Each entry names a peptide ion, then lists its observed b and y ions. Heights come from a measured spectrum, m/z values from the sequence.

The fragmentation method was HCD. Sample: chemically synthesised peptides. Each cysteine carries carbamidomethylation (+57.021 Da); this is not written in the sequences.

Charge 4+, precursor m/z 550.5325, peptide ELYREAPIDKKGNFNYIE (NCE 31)
    Ion at 1087.542, int. 54 (b9)
    Ion at 972.515, int. 35 (b8)
    Ion at 969.989, int. 114 (b16^2+)
    Ion at 888.457, int. 106 (b15^2+)
    Ion at 831.436, int. 27 (b14^2+)
    Ion at 762.378, int. 236 (b6)
    Ion at 719.372, int. 27 (y12^2+)
    Ion at 592.641, int. 59 (b15^3+)
    Ion at 562.298, int. 28 (b4)
    Ion at 430.219, int. 107 (b7^2+)
    Ion at 381.693, int. 66 (b6^2+)
    Ion at 261.145, int. 593 (y2)
    Ion at 243.134, int. 54 (b2)
    Ion at 148.060, int. 999 (y1)

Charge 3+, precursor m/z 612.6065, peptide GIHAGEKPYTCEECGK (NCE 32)
    Ion at 1143.445, int. 543 (y9)
    Ion at 1046.392, int. 163 (y8)
    Ion at 883.328, int. 417 (y7)
    Ion at 845.353, int. 31 (b15^2+)
    Ion at 833.353, int. 330 (y14^2+)
    Ion at 782.281, int. 314 (y6)
    Ion at 764.824, int. 999 (y13^2+)
    Ion at 736.827, int. 42 (b13^2+)
    Ion at 729.305, int. 532 (y12^2+)
    Ion at 700.795, int. 29 (y11^2+)
    Ion at 693.368, int. 123 (b7)
    Ion at 672.306, int. 55 (b12^2+)
    Ion at 636.273, int. 164 (y10^2+)
    Ion at 622.250, int. 102 (y5)
    Ion at 572.226, int. 310 (y9^2+)
    Ion at 565.273, int. 148 (b6)
    Ion at 493.208, int. 141 (y4)
    Ion at 477.246, int. 66 (b9^2+)
    Ion at 436.230, int. 50 (b5)
    Ion at 395.714, int. 84 (b8^2+)
    Ion at 391.644, int. 23 (y6^2+)
    Ion at 379.209, int. 246 (b4)
    Ion at 364.165, int. 221 (y3)
    Ion at 308.172, int. 692 (b3)
    Ion at 204.134, int. 152 (y2)
    Ion at 171.113, int. 55 (b2)
    Ion at 147.113, int. 113 (y1)

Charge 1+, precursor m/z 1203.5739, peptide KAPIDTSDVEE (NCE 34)
    Ion at 1056.521, int. 76 (b10)
    Ion at 1004.442, int. 258 (y9)
    Ion at 927.478, int. 165 (b9)
    Ion at 828.410, int. 594 (b8)
    Ion at 713.383, int. 103 (b7)
    Ion at 626.351, int. 189 (b6)
    Ion at 525.303, int. 999 (b5)
    Ion at 410.276, int. 361 (b4)
    Ion at 376.171, int. 78 (y3)
    Ion at 297.192, int. 66 (b3)
    Ion at 277.103, int. 119 (y2)
    Ion at 200.139, int. 230 (b2)